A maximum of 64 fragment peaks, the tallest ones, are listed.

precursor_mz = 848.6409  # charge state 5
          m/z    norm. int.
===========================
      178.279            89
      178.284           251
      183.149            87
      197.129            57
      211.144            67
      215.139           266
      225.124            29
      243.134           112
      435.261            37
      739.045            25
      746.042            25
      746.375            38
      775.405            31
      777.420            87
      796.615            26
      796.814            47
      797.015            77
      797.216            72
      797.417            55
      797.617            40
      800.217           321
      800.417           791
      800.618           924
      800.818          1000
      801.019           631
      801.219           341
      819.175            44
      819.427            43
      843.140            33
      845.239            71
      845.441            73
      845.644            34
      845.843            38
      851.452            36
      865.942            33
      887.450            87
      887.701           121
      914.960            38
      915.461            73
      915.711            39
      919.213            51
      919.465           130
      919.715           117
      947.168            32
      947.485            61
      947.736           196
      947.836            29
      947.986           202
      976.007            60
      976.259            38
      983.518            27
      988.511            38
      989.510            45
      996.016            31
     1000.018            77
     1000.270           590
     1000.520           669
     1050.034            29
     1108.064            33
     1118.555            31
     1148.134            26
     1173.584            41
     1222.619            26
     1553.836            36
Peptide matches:
1) EIPILQSADSHTTIWVLVHEADMVPAVNALHEVFELSK	weak, 60%
Measured neutral mass: 4238.168 Da
Fragment matches:
800.82,y36(5+) M+3
800.62,y36(5+) M+2
800.42,y36(5+) M+1
800.22,y36(5+)
215.14,a2
243.13,b2
777.42,y14(2+)
845.44,p-NH3(5+) M+1
845.24,p-NH3(5+)
989.51,y8 M+1
819.43,b22(3+)
1173.58,b11-H2O
746.38,y20(3+) M+1
845.84,p-NH3(5+) M+3
988.51,y8
435.26,b4-H2O
1553.84,y14
851.45,y7
845.64,p-NH3(5+) M+2
1118.56,y20(2+)
225.12,b2-H2O
1050.03,y19(2+)
746.04,y20(3+)

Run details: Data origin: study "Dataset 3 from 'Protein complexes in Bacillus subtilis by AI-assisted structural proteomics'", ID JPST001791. Taxonomy: Bacillus subtilis subsp. subtilis str. 168. Recorded for this sample: strain: 168; material: cells, soluble proteome; treatment: in-cell crosslinking with DSSO; extract: crosslinked peptides enriched by cation exchange and size exclusion chromatography. The digestion used trypsin. Data were collected on Orbitrap Fusion Lumos.